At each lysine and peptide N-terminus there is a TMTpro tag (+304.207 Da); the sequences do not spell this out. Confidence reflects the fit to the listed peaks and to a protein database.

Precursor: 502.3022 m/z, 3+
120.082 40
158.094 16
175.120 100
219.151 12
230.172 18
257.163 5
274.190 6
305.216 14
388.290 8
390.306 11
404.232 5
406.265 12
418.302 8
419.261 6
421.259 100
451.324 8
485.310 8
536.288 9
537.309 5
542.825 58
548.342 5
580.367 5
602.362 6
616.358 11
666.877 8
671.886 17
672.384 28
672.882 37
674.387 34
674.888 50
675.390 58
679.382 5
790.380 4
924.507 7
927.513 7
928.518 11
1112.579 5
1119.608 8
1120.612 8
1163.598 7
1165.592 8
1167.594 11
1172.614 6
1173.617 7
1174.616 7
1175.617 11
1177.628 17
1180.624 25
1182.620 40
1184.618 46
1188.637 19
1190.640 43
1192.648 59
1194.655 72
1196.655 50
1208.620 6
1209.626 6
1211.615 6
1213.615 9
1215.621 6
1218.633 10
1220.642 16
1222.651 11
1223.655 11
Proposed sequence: TMKDFVR
Confidence in the match: 99%
Calculated monoisotopic mass: 1503.8729 Da | Error: +7.9 ppm | Matched intensity: 31% | Cleavages seen: 6 of 6 | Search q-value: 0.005 | Source protein: Tectonin beta-propeller repeat-containing protein 1 (Tecpr1, Q80VP0) | Residues: 909-915 | Observed mass: 1503.885 Da | Order taken from the database: none
Identified fragments:
immonium F: 120.082
y1-17: 158.094
y1: 175.120
y2-17: 257.163
y2: 274.190
tag ion: 305.216
y3-17: 404.232
b1: 406.265
y3: 421.259
b3(2+): 485.310
y4: 536.288
b2: 537.309
b4(2+): 542.825
b5(2+): 616.358
internal-MKD: 679.382

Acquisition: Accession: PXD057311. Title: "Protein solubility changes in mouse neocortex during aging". Sample: Mus musculus. Recorded for this sample: run type: fraction series; material: neocortex; fraction: basic pH fraction 20. Enzyme used for proteolysis: trypsin. Which instrument and fragmentation? Orbitrap Exploris 480 and HCD.